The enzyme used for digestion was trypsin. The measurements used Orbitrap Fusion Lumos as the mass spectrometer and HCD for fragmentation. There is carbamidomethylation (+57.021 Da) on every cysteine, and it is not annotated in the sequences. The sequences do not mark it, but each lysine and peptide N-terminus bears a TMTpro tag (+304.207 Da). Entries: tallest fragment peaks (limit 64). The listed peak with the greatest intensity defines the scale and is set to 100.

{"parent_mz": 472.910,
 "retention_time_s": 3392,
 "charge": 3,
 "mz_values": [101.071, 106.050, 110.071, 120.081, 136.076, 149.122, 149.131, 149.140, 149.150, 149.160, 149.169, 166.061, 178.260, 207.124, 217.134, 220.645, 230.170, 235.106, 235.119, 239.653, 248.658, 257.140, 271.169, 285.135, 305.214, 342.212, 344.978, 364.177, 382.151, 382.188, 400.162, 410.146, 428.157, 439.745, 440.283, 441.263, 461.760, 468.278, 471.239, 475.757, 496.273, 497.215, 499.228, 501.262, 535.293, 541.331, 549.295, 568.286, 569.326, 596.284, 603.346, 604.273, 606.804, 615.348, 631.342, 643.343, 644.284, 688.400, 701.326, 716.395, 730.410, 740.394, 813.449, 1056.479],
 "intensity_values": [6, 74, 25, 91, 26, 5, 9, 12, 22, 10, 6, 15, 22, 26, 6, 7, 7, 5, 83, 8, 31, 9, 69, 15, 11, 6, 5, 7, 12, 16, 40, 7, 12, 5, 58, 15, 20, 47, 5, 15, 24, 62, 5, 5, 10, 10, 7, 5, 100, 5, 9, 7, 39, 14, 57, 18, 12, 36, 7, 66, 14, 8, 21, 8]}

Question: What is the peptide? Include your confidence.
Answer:
#1 TYFPHFDVS (fairly confident)

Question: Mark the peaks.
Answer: 106.050 = y1, 110.071 = imm. H, 120.081 = imm. F, 136.076 = imm. Y, 305.214 = whole tag, 382.188 = int. FPH, 400.162 = int. HFD, 475.757 = b5^2, 497.215 = int. PHFD, 499.228 = int. HFDV, 541.331 = a2, 549.295 = b6^2, 569.326 = b2, 596.284 = int. PHFDV, 604.273 = y5, 606.804 = b7^2, 688.400 = a3, 701.326 = y6, 716.395 = b3, 813.449 = b4

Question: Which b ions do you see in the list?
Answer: b2, b3, b4, b5, b6 and b7.

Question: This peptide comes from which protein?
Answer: Hemoglobin subunit alpha (Hba, P01942), residues 42 to 50; number of other genes with the same peptide: 8.